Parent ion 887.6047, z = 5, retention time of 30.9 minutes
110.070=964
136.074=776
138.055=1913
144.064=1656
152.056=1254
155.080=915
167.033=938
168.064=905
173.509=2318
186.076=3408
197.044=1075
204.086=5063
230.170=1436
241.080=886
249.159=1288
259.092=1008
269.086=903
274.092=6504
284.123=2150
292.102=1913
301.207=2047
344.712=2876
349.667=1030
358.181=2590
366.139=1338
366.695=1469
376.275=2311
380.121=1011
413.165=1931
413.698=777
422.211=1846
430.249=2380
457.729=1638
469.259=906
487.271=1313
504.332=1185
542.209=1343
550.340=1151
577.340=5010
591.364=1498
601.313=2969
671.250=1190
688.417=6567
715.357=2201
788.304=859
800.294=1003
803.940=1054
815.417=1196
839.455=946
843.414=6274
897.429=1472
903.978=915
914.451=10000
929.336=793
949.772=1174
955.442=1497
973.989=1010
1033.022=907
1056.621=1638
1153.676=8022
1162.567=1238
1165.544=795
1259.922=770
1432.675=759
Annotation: 376.275 y_1 +K(+229.16); 504.332 y_2 +Q; 591.364 y_3 +S; 688.417 y_4 +P; 344.712 y_4^2; 1056.621 y_8; 1153.676 y_9 +P; 577.340 y_9^2; 803.940 y_13^2; 839.455 y_14^2 +A; 903.978 y_15^2 +E; 1033.022 y_17^2 +EE; 1432.675 y_24^2; 955.442 y_24^3; 301.207 b_1 +(+229.16)-A; 430.249 b_2 +E; 487.271 b_3 +G; 601.313 b_4 +N; 715.357 b_5 +N; 843.414 b_6 +Q; 914.451 b_7 +A; 469.259 b_3-H2O; 897.429 b_7-NH3; 815.417 a_6; 138.055 ox HexNAc fragment; 144.064 ox HexNAc fragment; 168.064 ox HexNAc-2H2O; 186.076 ox HexNAc-H2O; 204.086 ox HexNAc; 274.092 ox NeuAc-H2O; 292.102 ox NeuAc; 366.139 ox HexHexNAc; 1259.922 Y0^3; 155.080 internal-PG; 241.080 internal-EE-H2O; 259.092 internal-EE; 284.123 internal-PGE; 413.165 internal-PGEE; 542.209 internal-PGEEE; 671.250 internal-PGEEEE; 110.070 imm. H; 230.170 whole tag
Putative IDs:
* (+229.16)-AEGNNQAPGEEEEEEEEATNTHPPASLPSQK(+229.16) plus O-linked sugar of composition HexNAc1Hex1NeuAc1 (+656.228 Da), site not determined 90%

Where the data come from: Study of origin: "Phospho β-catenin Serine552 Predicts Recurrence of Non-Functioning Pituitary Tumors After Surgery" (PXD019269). Organism(s): Homo sapiens. The protease here was trypsin. Setup: LTQ Orbitrap, HCD.